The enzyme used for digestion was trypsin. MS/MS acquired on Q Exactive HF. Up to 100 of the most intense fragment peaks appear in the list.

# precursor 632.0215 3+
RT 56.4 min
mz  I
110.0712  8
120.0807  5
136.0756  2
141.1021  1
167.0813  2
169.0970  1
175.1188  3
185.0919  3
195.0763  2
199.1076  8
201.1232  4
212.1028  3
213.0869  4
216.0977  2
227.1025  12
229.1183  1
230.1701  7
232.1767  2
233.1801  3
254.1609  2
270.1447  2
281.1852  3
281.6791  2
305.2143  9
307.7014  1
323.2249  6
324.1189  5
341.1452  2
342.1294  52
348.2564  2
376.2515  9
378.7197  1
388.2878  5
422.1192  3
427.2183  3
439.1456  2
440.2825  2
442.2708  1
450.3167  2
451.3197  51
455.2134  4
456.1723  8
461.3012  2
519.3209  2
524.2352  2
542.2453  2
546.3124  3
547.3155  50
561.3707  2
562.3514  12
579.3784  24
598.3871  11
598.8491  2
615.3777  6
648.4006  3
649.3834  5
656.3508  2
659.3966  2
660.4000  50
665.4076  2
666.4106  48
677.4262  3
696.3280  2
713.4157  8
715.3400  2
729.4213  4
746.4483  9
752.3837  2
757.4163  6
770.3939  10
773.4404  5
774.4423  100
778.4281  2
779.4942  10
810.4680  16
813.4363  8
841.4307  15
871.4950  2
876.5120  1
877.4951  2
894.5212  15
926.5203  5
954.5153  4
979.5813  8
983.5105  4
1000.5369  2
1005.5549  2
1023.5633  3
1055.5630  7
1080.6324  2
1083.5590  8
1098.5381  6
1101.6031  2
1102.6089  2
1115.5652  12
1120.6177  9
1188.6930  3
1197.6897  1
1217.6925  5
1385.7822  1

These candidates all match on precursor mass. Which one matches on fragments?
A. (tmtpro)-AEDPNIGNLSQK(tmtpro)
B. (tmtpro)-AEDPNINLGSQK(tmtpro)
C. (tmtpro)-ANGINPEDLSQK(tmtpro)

Best fit: C

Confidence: 0.99
Annotation: [(774.4423, "b5"), (342.1294, "internal PED"), (451.3197, "y1"), (547.3155, "b3"), (660.4000, "b4"), (666.4106, "y3"), (579.3784, "y2"), (894.5212, "y5"), (562.3514, "y2-NH3"), (227.1025, "internal PE"), (1115.5652, "b8"), (779.4942, "y4"), (305.2143, "intact tag"), (376.2515, "b1"), (1120.6177, "y7"), (746.4483, "a5"), (199.1076, "internal PE-CO"), (456.1723, "internal NPED"), (757.4163, "b5-NH3"), (1098.5381, "b8-NH3"), (649.3834, "y3-NH3"), (324.1189, "internal PED-H2O"), (201.1232, "internal LS"), (455.2134, "internal PEDL"), (983.5105, "b7-NH3"), (212.1028, "internal NP"), (1023.5633, "y6"), (648.4006, "y3-H2O"), (348.2564, "a1"), (561.3707, "y2-H2O"), (1000.5369, "b7"), (281.6791, "y2-NH3²⁺"), (871.4950, "b6"), (877.4951, "y5-NH3"), (542.2453, "internal PEDLS"), (216.0977, "internal SQ"), (1102.6089, "y7-H2O"), (341.1452, "internal NPE"), (519.3209, "a3"), (1005.5549, "y6-H2O"), (876.5120, "y5-H2O"), (229.1183, "internal DL")]